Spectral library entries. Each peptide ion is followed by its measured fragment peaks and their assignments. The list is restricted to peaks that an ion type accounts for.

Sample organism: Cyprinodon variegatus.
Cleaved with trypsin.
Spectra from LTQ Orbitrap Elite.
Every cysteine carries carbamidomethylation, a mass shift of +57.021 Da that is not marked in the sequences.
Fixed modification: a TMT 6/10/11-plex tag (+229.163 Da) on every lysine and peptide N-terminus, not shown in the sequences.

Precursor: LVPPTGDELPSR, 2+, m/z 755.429
'175.119','173' "y1"
'230.170','999' "intact tag"
'245.125','49' "y2-17"
'296.161','43' "internal PPT"
'315.259','499' "a1"
'342.177','221' "y3-17"
'343.254','947' "b1"
'353.181','28' "internal PPTG"
'359.203','157' "y3"
'371.156','68' "internal PTGD"
'414.327','157' "a2"
'442.323','463' "b2"
'468.209','186' "internal PPTGD"
'472.287','191' "y4"
'486.243','46' "y9(2+)"
'500.198','66' "internal PTGDE"
'597.251','239' "internal PPTGDE"
'601.330','390' "y5"
'613.282','66' "internal PTGDEL"
'716.356','44' "y6"
'773.377','70' "y7"
'874.425','88' "y8"
'909.524','45' "b7"
'971.478','231' "y9"
'1051.507','149' "y10-17"
'1068.532','730' "y10"
'1167.602','187' "y11"
Confidence: almost certain, 99%

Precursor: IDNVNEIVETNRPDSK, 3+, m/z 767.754
'230.170','999' "intact tag"
'315.259','111' "a1"
'343.254','139' "b1"
'376.275','127' "y1"
'458.280','402' "b2"
'463.308','429' "y2"
'544.329','54' "a3"
'572.324','297' "b3"
'643.397','107' "a4"
'671.390','145' "b4"
'675.386','511' "y4"
'757.437','63' "a5"
'785.437','224' "b5"
'814.457','56' "y5-17"
'886.479','91' "a6"
'914.476','474' "b6"
'1027.555','174' "b7"
'1046.576','176' "y7"
'1126.634','53' "b8"
'1175.617','71' "y8"
'1274.680','106' "y9"
'1630.842','343' "y12"
'1838.933','222' "b14"
Confidence: almost certain, 99%

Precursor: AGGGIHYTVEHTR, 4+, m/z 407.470
'102.055','67' "E immonium"
'110.071','999' "H immonium"
'136.076','208' "Y immonium"
'158.092','33' "y1-17"
'175.119','176' "y1"
'207.116','73' "y3(2+)"
'221.104','29' "internal HT-18"
'230.170','198' "intact tag"
'239.114','56' "internal HT"
'249.099','42' "internal EH-18"
'251.150','32' "internal IH"
'259.140','30' "y2-17"
'267.109','73' "internal EH"
'273.134','85' "internal HY-28"
'276.167','182' "y2"
'301.130','75' "internal HY"
'301.208','48' "b1"
'358.228','65' "b2"
'387.256','39' "a3"
'395.216','29' "y3-18"
'396.198','40' "y3-17"
'413.225','174' "y3"
'415.250','146' "b3"
'443.242','32' "b7(2+)"
'444.277','147' "a4"
'472.272','360' "b4"
'524.257','49' "y4-18"
'542.267','150' "y4"
'557.361','284' "a5"
'585.355','397' "b5"
'641.336','84' "y5"
'722.416','304' "b6"
'742.384','149' "y6"
'905.440','65' "y7"
'968.514','84' "b8-18"
Confidence: almost certain, 99%